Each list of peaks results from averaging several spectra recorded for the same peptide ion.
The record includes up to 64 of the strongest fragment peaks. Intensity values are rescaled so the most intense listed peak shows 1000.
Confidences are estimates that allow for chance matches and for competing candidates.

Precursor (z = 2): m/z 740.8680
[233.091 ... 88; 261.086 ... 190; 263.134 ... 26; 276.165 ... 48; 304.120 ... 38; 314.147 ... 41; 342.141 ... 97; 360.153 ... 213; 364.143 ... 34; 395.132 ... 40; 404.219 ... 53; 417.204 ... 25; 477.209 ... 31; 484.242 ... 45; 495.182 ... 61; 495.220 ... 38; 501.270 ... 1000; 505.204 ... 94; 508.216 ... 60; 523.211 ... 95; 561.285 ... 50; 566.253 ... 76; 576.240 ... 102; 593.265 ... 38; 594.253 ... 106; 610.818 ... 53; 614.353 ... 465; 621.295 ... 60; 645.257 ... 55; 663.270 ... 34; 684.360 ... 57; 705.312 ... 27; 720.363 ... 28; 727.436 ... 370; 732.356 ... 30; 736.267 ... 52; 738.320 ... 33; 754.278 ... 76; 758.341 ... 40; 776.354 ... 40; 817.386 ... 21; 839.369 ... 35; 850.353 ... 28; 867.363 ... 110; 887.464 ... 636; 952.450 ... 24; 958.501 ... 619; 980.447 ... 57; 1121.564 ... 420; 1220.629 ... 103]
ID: EMVYAC(+57.02)LLPGATR
Est. probability: 99%
Modifications: carbamidomethylation on C6; Explained intensity: 88%; Protein's organism: Zea mays
Annotation:
* 233.091 = a2
* 261.086 = b2
* 263.134 = internal-VY
* 276.165 = y2
* 342.141 = b3-H2O
* 360.153 = b3
* 395.132 = internal-YAC(+57.02)
* 404.219 = y4
* 484.242 = y5-NH3
* 495.220 = a4
* 501.270 = y5
* 505.204 = b4-H2O
* 508.216 = internal-YAC(+57.02)L
* 523.211 = b4
* 561.285 = y10^2+
* 566.253 = a5
* 576.240 = b5-H2O
* 594.253 = b5
* 610.818 = y11^2+
* 614.353 = y6
* 727.436 = y7
* 736.267 = b6-H2O
* 754.278 = b6
* 839.369 = a7
* 867.363 = b7
* 887.464 = y8
* 952.450 = a8
* 958.501 = y9
* 980.447 = b8
* 1121.564 = y10
* 1220.629 = y11

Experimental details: Sample species: Zea mays. Fragmented by CID.